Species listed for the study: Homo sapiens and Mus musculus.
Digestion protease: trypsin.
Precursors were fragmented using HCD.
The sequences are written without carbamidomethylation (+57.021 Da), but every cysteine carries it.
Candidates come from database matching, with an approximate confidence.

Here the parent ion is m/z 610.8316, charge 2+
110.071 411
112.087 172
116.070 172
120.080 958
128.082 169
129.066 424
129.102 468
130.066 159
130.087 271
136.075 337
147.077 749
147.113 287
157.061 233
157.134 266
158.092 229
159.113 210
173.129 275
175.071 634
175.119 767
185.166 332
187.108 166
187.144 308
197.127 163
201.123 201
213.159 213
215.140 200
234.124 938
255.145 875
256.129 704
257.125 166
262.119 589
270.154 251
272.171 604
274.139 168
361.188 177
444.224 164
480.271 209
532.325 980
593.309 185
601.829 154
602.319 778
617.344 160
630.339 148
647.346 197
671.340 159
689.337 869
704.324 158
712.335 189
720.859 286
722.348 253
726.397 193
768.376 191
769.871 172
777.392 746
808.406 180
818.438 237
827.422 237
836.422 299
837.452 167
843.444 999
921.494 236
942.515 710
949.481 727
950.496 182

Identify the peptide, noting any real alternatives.
NFVGRDFLPR 99%

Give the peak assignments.
175.119: y1, 272.171: y2, 532.325: y4, 647.346: y5, 480.271: y8++, 262.119: b2, 361.188: b3, 689.337: b6, 949.481: b8, 158.092: y1-NH3, 255.145: y2-NH3, 843.444: y7-NH3, 942.515: y8-NH3, 234.124: a2, 921.494: a8, 601.829: prec-H2O++, 602.319: prec-NH3++, 112.087: R-NH3 immonium, 120.080: F immonium

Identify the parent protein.
Dynamin-2 (DNM2, P50570, Homo sapiens), residues 50 to 59 (not unique: other genes encoding it, 5).

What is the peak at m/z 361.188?
The ion b3 accounts for m/z 361.188: the first 3 residues (NFV), charge 1+.

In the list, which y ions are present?
y1, y2, y4, y5 and y8.